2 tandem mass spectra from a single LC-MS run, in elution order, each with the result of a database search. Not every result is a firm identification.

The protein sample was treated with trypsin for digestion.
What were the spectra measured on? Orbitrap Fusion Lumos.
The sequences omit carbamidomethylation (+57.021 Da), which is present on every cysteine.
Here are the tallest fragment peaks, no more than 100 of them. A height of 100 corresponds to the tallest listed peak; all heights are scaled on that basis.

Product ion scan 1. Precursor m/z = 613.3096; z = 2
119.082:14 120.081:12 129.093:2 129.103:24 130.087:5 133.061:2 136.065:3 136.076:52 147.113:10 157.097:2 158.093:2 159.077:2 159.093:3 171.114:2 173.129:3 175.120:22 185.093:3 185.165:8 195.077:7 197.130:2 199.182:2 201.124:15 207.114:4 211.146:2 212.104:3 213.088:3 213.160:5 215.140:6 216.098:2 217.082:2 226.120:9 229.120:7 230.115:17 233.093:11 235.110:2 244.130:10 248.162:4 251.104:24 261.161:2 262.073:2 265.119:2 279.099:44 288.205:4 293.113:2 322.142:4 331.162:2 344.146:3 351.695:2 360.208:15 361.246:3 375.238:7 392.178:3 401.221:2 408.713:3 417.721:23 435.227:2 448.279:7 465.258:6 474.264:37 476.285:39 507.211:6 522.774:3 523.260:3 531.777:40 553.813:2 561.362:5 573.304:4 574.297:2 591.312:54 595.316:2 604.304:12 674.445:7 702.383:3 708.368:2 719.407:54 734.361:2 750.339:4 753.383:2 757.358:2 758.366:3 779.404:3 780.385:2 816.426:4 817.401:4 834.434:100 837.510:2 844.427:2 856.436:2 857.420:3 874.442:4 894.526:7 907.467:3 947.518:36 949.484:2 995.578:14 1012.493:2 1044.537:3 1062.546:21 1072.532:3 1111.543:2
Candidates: unknown

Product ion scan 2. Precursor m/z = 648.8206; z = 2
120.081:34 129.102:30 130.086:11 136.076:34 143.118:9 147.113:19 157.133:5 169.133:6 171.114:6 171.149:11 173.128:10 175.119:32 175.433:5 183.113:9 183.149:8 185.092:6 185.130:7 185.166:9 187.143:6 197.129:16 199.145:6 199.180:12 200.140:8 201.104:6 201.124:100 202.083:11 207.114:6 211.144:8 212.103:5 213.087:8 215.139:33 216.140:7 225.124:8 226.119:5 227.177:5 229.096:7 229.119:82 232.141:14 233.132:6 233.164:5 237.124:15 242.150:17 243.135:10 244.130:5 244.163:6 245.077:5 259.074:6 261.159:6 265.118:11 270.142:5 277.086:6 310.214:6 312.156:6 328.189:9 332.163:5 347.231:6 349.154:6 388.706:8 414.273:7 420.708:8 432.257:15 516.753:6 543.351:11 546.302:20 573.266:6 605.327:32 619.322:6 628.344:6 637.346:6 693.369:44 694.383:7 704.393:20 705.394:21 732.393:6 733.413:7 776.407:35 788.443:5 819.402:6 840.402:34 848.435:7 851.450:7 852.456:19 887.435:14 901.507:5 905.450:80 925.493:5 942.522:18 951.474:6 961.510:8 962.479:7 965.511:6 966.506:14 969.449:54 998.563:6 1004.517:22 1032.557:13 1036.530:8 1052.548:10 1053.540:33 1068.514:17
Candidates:
1. DLVEM(ox)FNSLGR 99%
Peak labels:
m/z 175.119: y1
m/z 232.141: y2
m/z 432.257: y4
m/z 546.302: y5
m/z 693.369: y6
m/z 840.402: y7
m/z 420.708: y7^2+
m/z 969.449: y8
m/z 1068.514: y9
m/z 229.119: b2
m/z 328.189: b3
m/z 776.407: y7-CH4SO
m/z 388.706: y7-CH4SO^2+
m/z 905.450: y8-CH4SO
m/z 1004.517: y9-CH4SO
m/z 201.124: a2
m/z 349.154: int. FNS
m/z 120.081: immonium F